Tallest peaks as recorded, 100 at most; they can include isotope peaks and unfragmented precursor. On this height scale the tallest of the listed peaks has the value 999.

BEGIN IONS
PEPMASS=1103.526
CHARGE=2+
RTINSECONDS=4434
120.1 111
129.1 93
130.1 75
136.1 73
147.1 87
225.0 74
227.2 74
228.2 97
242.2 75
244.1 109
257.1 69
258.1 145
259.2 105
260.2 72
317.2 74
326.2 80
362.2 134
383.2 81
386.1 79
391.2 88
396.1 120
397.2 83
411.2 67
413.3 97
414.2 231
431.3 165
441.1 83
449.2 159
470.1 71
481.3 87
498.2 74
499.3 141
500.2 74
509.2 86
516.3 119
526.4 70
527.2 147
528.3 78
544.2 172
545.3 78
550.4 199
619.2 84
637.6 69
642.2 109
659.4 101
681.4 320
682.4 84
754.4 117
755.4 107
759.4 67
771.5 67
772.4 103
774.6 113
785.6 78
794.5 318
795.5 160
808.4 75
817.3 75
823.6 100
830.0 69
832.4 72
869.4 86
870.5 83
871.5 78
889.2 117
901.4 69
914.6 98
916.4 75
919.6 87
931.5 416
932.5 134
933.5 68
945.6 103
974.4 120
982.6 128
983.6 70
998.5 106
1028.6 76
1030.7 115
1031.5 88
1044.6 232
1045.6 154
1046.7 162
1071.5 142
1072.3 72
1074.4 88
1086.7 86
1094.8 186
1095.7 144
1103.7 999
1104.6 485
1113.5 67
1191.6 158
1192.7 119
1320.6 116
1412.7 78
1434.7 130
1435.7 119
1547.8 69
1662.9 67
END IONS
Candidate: DGSGNIDLNEFLHLMTSSQK, 99%
Modifications: none
Formula: C93H148N26O34S
Explained intensity: 47%
Bond coverage: 15 of 19
Order taken from the database: D1-G4, S18-Q19
What each peak is: y1 at 147.1; y3 at 362.2; y4 at 449.2; y5 at 550.4; y6 at 681.4; y7 at 794.5; y8 at 931.5; y9 at 1044.6; y10 at 1191.6; y11 at 1320.6; y12 at 1434.7; y13 at 1547.8; y13^2+ at 774.6; y14 at 1662.9; y16^2+ at 945.6; b4 at 317.2; b5 at 431.3; b6 at 544.2; b8 at 772.4; b13 at 1412.7; b19^2+ at 1030.7; y1-H2O at 129.1; y2-H2O at 257.1; y2-NH3 at 258.1; b3-H2O at 242.2; b5-NH3 at 414.2; b6-NH3 at 527.2; b7-NH3 at 642.2; b8-H2O at 754.4; b9-NH3 at 869.4; b10-NH3 at 998.5; a6 at 516.3; p-H2O^2+ at 1094.8; imm. F at 120.1; b6 isotope at 545.3; y6 isotope at 682.4; y7 isotope at 795.5; y8 isotope at 932.5; y9 isotope at 1045.6; y10 isotope at 1192.7; y12 isotope at 1435.7

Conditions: The sample analysed here came from Exaiptasia diaphana. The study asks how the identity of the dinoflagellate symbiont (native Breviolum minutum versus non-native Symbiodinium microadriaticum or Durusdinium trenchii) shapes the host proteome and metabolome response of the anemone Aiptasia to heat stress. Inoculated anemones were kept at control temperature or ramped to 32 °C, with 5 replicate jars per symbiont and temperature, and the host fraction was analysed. Conditions of this sample: material: host tissue fraction (symbionts removed). Digestion was done with trypsin. Recorded with HCD fragmentation (instrument: Orbitrap Fusion Lumos). MS2 resolution: low (0.5 m/z tolerance).